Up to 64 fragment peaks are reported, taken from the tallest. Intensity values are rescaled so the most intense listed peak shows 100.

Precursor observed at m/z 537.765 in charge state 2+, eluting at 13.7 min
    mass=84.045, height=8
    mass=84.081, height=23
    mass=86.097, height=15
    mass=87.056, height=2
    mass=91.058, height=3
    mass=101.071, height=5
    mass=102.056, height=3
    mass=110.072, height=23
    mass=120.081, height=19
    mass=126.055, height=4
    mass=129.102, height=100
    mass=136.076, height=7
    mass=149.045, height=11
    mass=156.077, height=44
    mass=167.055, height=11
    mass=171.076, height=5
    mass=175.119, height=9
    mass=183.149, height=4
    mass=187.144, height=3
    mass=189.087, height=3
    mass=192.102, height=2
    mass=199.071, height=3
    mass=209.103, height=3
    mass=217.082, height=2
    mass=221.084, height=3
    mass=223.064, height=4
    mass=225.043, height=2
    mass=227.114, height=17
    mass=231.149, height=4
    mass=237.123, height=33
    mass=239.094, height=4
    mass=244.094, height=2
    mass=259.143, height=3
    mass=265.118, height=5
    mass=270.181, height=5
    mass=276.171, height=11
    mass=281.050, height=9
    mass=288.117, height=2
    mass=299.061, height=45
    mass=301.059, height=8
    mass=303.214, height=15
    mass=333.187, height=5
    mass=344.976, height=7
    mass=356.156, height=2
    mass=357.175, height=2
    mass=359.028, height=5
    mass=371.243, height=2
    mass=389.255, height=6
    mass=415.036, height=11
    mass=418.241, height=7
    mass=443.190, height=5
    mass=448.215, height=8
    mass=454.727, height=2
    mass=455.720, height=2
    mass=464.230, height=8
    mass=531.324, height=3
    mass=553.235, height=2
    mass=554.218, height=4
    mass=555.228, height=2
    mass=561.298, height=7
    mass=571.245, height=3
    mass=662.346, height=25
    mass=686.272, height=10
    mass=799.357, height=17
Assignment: FKLDQSEAH (0.99)
Chemical formula: C47H71N13O16; Calculated monoisotopic mass: 1073.5142 Da; Matched intensity: 38%; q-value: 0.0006; Protein: Larval serum protein 2 (Lsp2, Q24388); Residues: 598-606; Taxon: Drosophila melanogaster; Neutral mass: 1073.515 Da; Stretches of unproven order: none
Marked peaks: 84.045 E-H2O immonium, 84.081 K-NH3 immonium, 86.097 L/I immonium, 101.071 Q immonium, 102.056 E immonium, 110.072 H immonium, 120.081 F immonium, 156.077 y1, 209.103 y2-H2O, 227.114 y2, 259.143 b2-NH3, 276.171 b2, 288.117 internal-SEA, 356.156 y3, 357.175 internal-LDQ, 371.243 b3-H2O, 389.255 b3, 443.190 y4, 455.720 y8-NH3²⁺, 464.230 y8²⁺, 553.235 y5-H2O, 554.218 y5-NH3, 571.245 y5, 686.272 y6, 799.357 y7

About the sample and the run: Taxon: Drosophila melanogaster. The proteins underwent trypsin digestion. Spectra were recorded on Q Exactive using HCD fragmentation.